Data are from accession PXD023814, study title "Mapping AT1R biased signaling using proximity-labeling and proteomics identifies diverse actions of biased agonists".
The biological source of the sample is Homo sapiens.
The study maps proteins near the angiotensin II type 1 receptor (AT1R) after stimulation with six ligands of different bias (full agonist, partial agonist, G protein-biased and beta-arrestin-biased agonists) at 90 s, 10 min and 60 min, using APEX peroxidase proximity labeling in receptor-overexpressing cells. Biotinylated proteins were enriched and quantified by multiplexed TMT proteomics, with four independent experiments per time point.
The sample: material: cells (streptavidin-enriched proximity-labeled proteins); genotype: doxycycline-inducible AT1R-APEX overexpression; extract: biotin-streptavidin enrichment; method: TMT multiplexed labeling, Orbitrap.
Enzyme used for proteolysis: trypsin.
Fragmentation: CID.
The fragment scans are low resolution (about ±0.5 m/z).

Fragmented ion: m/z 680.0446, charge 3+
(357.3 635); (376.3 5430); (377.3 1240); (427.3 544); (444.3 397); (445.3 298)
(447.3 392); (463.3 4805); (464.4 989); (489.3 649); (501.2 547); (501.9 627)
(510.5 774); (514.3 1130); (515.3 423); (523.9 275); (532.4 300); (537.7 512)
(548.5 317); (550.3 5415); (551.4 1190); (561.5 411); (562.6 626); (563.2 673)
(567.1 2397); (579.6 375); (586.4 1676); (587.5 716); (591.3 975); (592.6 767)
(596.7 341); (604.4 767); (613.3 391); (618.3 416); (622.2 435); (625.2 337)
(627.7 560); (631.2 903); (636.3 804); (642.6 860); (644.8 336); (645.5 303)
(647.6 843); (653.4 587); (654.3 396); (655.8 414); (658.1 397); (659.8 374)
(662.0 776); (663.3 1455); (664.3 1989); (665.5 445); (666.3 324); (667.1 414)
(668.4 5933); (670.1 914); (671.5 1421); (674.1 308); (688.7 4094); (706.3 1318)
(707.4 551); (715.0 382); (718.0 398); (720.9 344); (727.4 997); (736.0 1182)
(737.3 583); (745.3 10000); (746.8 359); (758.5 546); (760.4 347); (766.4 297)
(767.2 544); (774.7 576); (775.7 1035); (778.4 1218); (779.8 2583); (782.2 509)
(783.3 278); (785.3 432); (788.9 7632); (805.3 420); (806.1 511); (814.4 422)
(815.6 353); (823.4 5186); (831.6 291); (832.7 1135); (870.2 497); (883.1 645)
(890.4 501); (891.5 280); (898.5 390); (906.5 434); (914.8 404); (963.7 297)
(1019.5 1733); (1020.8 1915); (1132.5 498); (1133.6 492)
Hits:
#1 [TMT6plex]-TIFDPSELQDLSSK[TMT6plex] - 0.99
Modified residues: a TMT 6/10/11-plex tag on the N-terminus and a TMT 6/10/11-plex tag on K14
Mass error: +4.1 ppm
Backbone bonds with an ion: 11 of 13
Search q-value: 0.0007
Organism: Homo sapiens
Specificity: one end was not made by the enzyme
Peak assignments: y(1) = 376.3, y(1) 13C = 377.3, b(2) = 444.3, y(2) = 463.3, y(2) 13C = 464.4, y(3) = 550.3, y(3) 13C = 551.4, b(8)++ = 567.1, b(3) = 591.3, y(9)++ = 618.3, b(9)++ = 631.2, y(4) = 663.3, b(10)++ = 688.7, b(4) = 706.3, b(4) 13C = 707.4, b(11)-H2O++ = 736.0, b(11)++ = 745.3, y(5)-H2O = 760.4, y(5) = 778.4, b(12)++ = 788.9, b(6) = 890.4, b(6) 13C = 891.5, y(6) = 906.5, y(7) or b(7) = 1019.5, b(8) = 1132.5